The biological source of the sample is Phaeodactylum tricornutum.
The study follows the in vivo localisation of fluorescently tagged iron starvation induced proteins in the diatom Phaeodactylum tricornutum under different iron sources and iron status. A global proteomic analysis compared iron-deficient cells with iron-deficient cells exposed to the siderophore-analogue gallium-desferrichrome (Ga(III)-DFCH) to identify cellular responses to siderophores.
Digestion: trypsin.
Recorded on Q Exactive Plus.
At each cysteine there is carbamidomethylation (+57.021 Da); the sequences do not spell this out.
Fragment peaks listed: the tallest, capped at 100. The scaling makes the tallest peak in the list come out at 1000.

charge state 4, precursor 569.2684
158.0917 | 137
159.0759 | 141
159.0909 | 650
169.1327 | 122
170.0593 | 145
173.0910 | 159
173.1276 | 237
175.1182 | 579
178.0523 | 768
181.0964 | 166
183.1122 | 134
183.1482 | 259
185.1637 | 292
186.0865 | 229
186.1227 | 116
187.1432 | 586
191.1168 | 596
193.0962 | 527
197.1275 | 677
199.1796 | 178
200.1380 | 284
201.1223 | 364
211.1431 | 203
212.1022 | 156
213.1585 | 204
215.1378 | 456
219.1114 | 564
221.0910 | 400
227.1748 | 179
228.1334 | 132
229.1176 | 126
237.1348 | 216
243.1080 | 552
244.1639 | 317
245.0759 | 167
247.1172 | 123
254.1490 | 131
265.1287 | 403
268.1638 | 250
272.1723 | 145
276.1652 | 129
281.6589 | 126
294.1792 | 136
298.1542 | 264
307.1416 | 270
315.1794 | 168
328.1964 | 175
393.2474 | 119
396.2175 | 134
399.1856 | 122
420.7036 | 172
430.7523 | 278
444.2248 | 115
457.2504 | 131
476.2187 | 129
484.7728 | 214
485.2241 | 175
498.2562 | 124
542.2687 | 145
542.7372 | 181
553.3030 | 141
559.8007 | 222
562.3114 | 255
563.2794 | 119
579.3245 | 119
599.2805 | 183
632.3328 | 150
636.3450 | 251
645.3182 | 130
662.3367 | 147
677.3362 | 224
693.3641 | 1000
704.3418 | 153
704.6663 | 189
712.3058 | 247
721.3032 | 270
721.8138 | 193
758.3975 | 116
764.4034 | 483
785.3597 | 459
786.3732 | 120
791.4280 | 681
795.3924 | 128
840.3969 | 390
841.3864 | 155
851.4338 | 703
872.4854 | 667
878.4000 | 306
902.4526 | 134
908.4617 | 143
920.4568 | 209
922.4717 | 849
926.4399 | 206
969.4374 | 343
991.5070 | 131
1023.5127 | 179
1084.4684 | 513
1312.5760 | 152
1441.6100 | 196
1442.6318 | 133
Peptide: YGANLWKEDIDEYDRVCK, probability 99%
Chemical formula: C100H148N26O33S | Monoisotopic mass: 2273.0423 Da | Mass error: +1.0 ppm | Protein: Phosphoadenosine phosphosulphate reductase domain-containing protein (PHATR_25956, B5Y5U1) | Species: Phaeodactylum tricornutum
Labelled peaks:
307.1416: y_2
562.3114: y_4
281.6589: y_4²⁺
677.3362: y_5
840.3969: y_6
420.7036: y_6²⁺
969.4374: y_7
485.2241: y_7²⁺
1084.4684: y_8
542.7372: y_8²⁺
599.2805: y_9²⁺
1312.5760: y_10
1441.6100: y_11
785.3597: y_12²⁺
878.4000: y_13²⁺
221.0910: b_2
476.2187: y_7-H2O²⁺
712.3058: y_11-H2O²⁺
193.0962: a_2
243.1080: int. GAN
444.2248: int. WKE
159.0909: imm(W)